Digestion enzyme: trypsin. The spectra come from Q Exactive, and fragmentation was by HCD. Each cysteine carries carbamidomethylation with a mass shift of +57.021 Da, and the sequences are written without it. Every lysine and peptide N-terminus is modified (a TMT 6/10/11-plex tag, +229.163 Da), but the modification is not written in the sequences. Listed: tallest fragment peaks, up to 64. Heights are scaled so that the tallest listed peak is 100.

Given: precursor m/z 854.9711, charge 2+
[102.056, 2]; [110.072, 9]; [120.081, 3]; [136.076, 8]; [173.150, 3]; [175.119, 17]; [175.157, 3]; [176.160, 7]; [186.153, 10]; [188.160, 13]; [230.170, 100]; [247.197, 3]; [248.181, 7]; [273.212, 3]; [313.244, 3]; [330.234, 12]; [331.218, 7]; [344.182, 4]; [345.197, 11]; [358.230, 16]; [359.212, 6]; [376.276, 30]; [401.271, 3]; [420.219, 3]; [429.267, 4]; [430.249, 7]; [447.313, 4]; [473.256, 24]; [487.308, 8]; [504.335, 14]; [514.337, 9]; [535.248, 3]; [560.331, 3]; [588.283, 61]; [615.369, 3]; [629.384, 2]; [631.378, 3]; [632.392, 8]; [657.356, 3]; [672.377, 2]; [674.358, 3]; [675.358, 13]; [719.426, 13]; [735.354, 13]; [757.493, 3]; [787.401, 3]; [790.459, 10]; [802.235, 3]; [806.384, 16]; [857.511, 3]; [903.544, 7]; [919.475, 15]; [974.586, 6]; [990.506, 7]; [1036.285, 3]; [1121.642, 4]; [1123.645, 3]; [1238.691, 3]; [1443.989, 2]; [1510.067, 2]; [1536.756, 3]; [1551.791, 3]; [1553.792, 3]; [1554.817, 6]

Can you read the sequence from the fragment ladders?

The precursor m/z of 854.9711 at charge 2+ translates to a neutral mass of 1707.928 Da.

y series, read from the C-terminus, starting from water plus a proton (19.018):
y1 376.276: +357.258 = K(+229.16)
y2 504.335: +128.059 = Q
y3 632.392: +128.057 = Q
y4 719.426: +87.034 = S
y5 790.459: +71.033 = A
y6 903.544: +113.085 = L/I
y7 974.586: +71.042 = A
y8 1121.642: +147.056 = F
From: last y ion; to: whole peptide (MH+); difference: 587.29 = an unresolved gap

b series, N-terminal end first, starting from the mass of a proton (1.007):
b1 358.230: +357.223 = Q with the terminal +229.16
b2 473.256: +115.026 = D
b3 588.283: +115.027 = D
b4 735.354: +147.071 = F
b5 806.384: +71.030 = A
b6 919.475: +113.091 = L/I
b7 990.506: +71.031 = A

For the matched peptide, QDDFALASQQK, the calculated mass is 1707.920 Da. The mass differences alone cannot distinguish L from I.

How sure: high, 99%
Annotation: 120.081: Imm-F | 230.170: whole tag | 330.234: a(1) | 358.230: b(1) | 376.276: y(1) | 473.256: b(2) | 487.308: y(2)-NH3 | 504.335: y(2) | 588.283: b(3) | 615.369: y(3)-NH3 | 632.392: y(3) | 719.426: y(4) | 735.354: b(4) | 790.459: y(5) | 806.384: b(5) | 903.544: y(6) | 919.475: b(6) | 974.586: y(7) | 990.506: b(7) | 1121.642: y(8)